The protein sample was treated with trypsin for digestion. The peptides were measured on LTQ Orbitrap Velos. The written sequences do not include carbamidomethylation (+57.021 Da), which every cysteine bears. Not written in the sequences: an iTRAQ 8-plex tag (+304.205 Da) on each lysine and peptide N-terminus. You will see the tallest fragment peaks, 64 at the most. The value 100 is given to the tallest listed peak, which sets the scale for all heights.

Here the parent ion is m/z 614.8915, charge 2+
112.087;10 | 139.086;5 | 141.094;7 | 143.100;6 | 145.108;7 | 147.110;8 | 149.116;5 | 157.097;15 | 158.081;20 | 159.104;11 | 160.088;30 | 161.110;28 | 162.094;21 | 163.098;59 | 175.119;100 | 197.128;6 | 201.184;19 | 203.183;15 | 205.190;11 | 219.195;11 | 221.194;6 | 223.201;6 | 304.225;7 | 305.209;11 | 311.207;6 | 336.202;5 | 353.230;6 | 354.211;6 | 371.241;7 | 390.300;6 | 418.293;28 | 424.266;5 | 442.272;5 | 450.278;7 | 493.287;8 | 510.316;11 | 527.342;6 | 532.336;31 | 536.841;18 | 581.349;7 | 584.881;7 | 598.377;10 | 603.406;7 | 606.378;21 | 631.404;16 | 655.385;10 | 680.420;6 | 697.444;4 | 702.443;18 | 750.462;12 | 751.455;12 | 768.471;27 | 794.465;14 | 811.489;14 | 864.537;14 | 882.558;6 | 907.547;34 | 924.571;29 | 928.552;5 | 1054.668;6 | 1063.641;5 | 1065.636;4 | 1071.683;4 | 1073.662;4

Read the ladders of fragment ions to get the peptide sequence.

The neutral mass calculated from the precursor m/z 614.8915 and charge 2+ is 1227.768 Da.

y ladder, starting at 19.018 for water plus a proton, read from the C-terminus:
y1 175.119: +156.101 = R
y ion 527.342: +352.223 = a gap, left open
y ion 598.377: +71.035 = A
y ion 697.444: +99.067 = V
y ion 811.489: +114.045 = N
MH+ minus the last y ion: 417.29 = L/I with the terminal +304.21

Starting from a proton (1.007), the b series reads from the N-terminus:
b1 418.293: +417.286 = L/I with the terminal +304.21
b2 532.336: +114.043 = N
b3 631.404: +99.068 = V
b4 702.443: +71.039 = A
b ion 1054.668: +352.225 = a gap, left open
Last b ion to MH+ minus water: 156.10 = R

Putting the steps together: LNVA<352.225>R. This is not a full sequence. Read L as L or I.

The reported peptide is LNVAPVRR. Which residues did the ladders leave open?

352.225 Da is PVR, whose residues add up to 352.222.
Total: 1227.772 Da calculated, 1227.768 Da from the precursor.

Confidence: 0.95
Fragment annotation: 112.087 [imm R-NH3], 175.119 [y1], 305.209 [cleaved tag], 353.230 [internal PVR], 390.300 [a1], 418.293 [b1], 424.266 [internal APVR], 510.316 [y4-NH3], 527.342 [y4], 532.336 [b2], 581.349 [y5-NH3], 598.377 [y5], 603.406 [a3], 606.378 [precursor-NH3^2], 631.404 [b3], 680.420 [y6-NH3], 697.444 [y6], 702.443 [b4], 794.465 [y7-NH3], 811.489 [y7], 1054.668 [b7]